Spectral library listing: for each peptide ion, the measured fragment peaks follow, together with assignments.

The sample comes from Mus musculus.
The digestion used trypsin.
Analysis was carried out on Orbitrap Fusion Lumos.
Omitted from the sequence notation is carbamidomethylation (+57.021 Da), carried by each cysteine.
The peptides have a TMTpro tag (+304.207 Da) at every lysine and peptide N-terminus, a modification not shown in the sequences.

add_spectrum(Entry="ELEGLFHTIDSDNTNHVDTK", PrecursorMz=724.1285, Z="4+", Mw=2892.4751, mass=np.array([101.072,102.056,110.072,115.618,120.081,136.076,160.148,175.120,230.172,257.656,272.174,290.147,305.215,393.232,405.171,434.260,451.320,508.342,552.365,574.634,607.348,616.838,648.387,667.393,668.406,676.382,733.408,738.356,766.470,807.452,820.477,846.494,847.481,866.375,920.546,993.556,1008.535,1009.041,1291.692,1292.710,1412.726,2364.577]), intensity=np.array([8,6,100,5,27,7,5,23,19,5,11,15,14,6,6,8,32,6,14,5,7,8,9,30,5,6,22,6,12,16,6,20,9,5,7,13,14,21,5,6,6,6]), annotation=["","imm. E","imm. H","","imm. F","","","","","","","","intact tag","","","b1+","y1+","","y2+","","","y8++","a3+","y3+","","b3+","b4+","","y4+","","","b5+","","","","b6+","","","","","",""])
Probability: 99%

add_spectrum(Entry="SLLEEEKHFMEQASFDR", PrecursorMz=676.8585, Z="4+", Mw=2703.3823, mass=np.array([101.071,102.055,110.072,116.071,120.070,120.081,136.077,158.094,175.120,230.172,257.142,271.692,273.121,285.136,288.205,305.216,323.225,388.290,392.248,418.300,451.322,477.338,505.333,516.313,524.251,525.640,562.356,564.408,565.337,572.373,595.288,604.368,618.421,641.386,691.402,703.417,704.386,705.439,706.323,710.409,719.429,723.343,724.355,724.887,747.461,787.962,792.425,816.496,820.434,834.387,850.442,852.388,876.505,983.431,1005.540,1022.581,1023.572,1130.495,1197.625,1198.614,1267.565,1268.552,1282.741,1283.729]), intensity=np.array([5,23,100,4,4,24,6,5,46,12,6,4,6,5,6,27,5,24,12,11,24,4,31,10,11,12,7,5,4,5,12,5,24,7,5,7,5,17,6,7,57,19,6,5,23,4,5,4,5,6,6,25,16,41,12,8,4,32,4,5,13,8,5,6]), annotation=["imm. Q","imm. E","imm. H","","","imm. F","","y1-NH3+","y1+","","int. HF-CO","","y2-NH3+","int. HF","","intact tag","","","b1+","","","a2+","b2+","","y4+","b8+++","int. EK","","","","y5+","","b3+","","int. EEK","","","","y6-NH3+","b7-H2O++","b7++","y6+","","","b4+","b8++","","","","y7-H2O+","y11++","y7+","b5+","y8+","b6+","","","y9+","","","y10+","","",""])
Probability: 99%

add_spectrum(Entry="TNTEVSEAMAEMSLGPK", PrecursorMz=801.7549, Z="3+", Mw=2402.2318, mass=np.array([102.055,104.834,109.132,110.072,120.082,136.077,175.120,201.088,211.146,230.172,231.675,239.278,246.491,305.215,366.702,375.705,379.210,392.255,418.301,425.240,432.818,451.321,459.747,468.754,505.336,507.277,524.272,544.005,548.375,564.409,592.358,605.399,620.362,650.391,680.338,703.427,718.491,744.273,750.396,767.908,774.547,830.502,849.469,936.505,984.695,1065.560,1107.625,1136.586]), intensity=np.array([39,16,18,30,56,43,26,18,15,56,20,16,15,38,25,45,27,16,40,66,16,94,36,19,17,51,30,17,92,29,30,92,43,16,31,40,16,23,100,20,67,40,62,19,24,17,16,48]), annotation=["imm. E","","","","","","","","","","","","","intact tag","","","","","","","","y1+","","","","","","","y2+","","","y3+","","","","","y4+","","b4+","","","","b5+","b6+","","b7+","","b8+"])
Probability: 99%